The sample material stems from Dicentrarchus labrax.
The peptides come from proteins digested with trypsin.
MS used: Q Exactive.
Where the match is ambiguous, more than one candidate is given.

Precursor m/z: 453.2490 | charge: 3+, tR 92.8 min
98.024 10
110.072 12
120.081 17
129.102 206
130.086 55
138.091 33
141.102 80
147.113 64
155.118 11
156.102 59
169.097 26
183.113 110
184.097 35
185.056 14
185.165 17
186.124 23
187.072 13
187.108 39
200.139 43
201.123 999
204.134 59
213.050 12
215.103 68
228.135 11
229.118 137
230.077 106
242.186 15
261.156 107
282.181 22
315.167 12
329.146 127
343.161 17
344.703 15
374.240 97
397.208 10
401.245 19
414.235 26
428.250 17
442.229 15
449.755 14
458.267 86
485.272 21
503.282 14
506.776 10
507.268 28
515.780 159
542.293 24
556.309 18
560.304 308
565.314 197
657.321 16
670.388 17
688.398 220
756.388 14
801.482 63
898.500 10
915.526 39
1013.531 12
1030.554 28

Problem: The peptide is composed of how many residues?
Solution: Residues: 13.

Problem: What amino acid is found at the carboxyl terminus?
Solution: Lysine, i.e. K.

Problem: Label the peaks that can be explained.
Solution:
y1 +K: 147.113
y2 +G: 204.134
y3 +G: 261.156
y4 +L: 374.240
y5 +E: 503.282
y6 +G: 560.304
y7 +K: 688.398
y7²⁺: 344.703
y8 +L: 801.482
y8²⁺: 401.245
y9 +N: 915.526
y9²⁺: 458.267
y10 +D: 1030.554
y10²⁺: 515.780
y11²⁺ +V: 565.314
b2 +DL: 229.118
y1-H2O: 129.102
y1-NH3: 130.086
y2-H2O: 186.124
y2-NH3: 187.108
y5-H2O: 485.272
y6-H2O: 542.293
y7-H2O: 670.388
y9-NH3: 898.500
y9-NH3²⁺: 449.755
y10-NH3: 1013.531
y10-H2O²⁺: 506.776
y10-NH3²⁺: 507.268
y11-H2O²⁺: 556.309
a2: 201.123
internal GE: 187.072
internal NL-CO: 200.139
internal VD: 215.103
internal NL: 228.135
internal DN: 230.077
internal LK: 242.186
internal KGE: 315.167
internal VDN: 329.146
internal DNL: 343.161
internal LKGE: 428.250
internal LVDN: 442.229

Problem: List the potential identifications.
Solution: DLVDNLKGELGGK, probability 99%

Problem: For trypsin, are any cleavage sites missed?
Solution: 1, namely after K7.

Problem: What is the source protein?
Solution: Annexin (anxa5b, A0A8C4I3K7), residues 64 to 76.

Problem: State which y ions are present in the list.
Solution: y1, y2, y3, y4, y5, y6, y7, y8, y9, y10 and y11.